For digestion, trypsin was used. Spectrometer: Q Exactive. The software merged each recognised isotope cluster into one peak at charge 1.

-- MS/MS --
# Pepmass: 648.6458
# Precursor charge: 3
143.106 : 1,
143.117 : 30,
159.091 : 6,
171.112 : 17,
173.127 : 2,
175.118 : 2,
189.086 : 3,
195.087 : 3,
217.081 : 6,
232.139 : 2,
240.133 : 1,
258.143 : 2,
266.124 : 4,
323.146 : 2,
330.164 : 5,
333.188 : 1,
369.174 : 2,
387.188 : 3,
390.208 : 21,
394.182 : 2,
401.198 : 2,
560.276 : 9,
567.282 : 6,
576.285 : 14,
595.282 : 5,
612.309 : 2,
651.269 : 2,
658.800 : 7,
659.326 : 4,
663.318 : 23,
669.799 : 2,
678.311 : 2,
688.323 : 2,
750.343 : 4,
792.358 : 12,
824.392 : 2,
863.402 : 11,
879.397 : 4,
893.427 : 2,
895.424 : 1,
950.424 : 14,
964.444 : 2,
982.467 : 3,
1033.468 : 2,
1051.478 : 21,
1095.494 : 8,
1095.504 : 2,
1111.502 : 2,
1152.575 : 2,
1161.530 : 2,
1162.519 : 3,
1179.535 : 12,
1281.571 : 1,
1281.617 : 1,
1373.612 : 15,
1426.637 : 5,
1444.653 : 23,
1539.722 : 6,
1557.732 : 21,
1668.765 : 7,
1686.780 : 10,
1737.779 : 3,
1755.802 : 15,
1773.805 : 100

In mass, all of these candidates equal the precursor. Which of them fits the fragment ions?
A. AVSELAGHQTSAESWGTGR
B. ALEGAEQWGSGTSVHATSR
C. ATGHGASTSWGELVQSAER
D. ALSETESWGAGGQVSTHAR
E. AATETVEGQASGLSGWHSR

Answer: A

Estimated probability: 0.99
Ions assigned: y17 at 1773.805; a2 at 143.117; y14 at 1444.653; y6 at 663.318; y4 at 390.208; y10 at 1051.478; y15 at 1557.732; b2 at 171.112; y17-H2O at 1755.802; y13 at 1373.612; y9 at 950.424; y5 at 576.285; y7 at 792.358; y11 at 1179.535; y8 at 863.402; y16 at 1686.780; y12++ at 658.800; y16-H2O at 1668.765; int(SE) at 217.081; immonium W at 159.091; y15-H2O at 1539.722; int(SEL) at 330.164; y14-H2O at 1426.637; int(HQ) at 266.124; int(TS) at 189.086; y11-NH3 at 1162.519; int(GH) at 195.087; b4 at 387.188; b3 at 258.143; y2 at 232.139; b4-H2O at 369.174; y1 at 175.118; int(GHQ) at 323.146; int(AGHQ) at 394.182; y11-H2O at 1161.530; y10-H2O at 1033.468; y13-H2O++ at 678.311; int(SELA) at 401.198; b13 at 1281.617; b3-H2O at 240.133; y3 at 333.188